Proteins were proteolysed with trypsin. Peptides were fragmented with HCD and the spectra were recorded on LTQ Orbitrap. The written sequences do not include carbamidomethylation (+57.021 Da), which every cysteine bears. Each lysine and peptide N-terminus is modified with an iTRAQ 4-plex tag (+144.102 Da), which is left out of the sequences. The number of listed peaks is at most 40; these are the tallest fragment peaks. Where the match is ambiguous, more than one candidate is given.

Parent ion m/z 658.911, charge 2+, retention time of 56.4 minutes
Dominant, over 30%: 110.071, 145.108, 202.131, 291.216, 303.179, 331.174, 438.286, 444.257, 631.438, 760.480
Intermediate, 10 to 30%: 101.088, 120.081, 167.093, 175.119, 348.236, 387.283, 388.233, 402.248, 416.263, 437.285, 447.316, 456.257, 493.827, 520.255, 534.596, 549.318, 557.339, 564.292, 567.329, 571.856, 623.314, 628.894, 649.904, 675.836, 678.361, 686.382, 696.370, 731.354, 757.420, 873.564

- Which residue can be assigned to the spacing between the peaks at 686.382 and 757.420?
  Difference 71.038, in line with alanine (A) (residue mass 71.037).

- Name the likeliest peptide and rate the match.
  GELLEAIKR (confident, 99%)

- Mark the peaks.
  y1 (175.119), y2 (447.316), y4 (631.438), y5 (760.480), y6 (873.564), y6 2+ (437.285), y7 2+ (493.827), b1 (202.131), b2 (331.174), b3 (444.257), b4 (557.339), b5 (686.382), b6 (757.420), b8 2+ (571.856), a2 (303.179), a3 (416.263), precursor-H2O 2+ (649.904), cleaved tag (145.108)

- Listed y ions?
  y1, y2, y4, y5, y6 and y7.

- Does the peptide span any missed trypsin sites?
  1, on the C-terminal side of K8.

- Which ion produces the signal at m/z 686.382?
  For m/z 686.382, the assignment is b5: the first 5 residues (GELLE), charge 1+.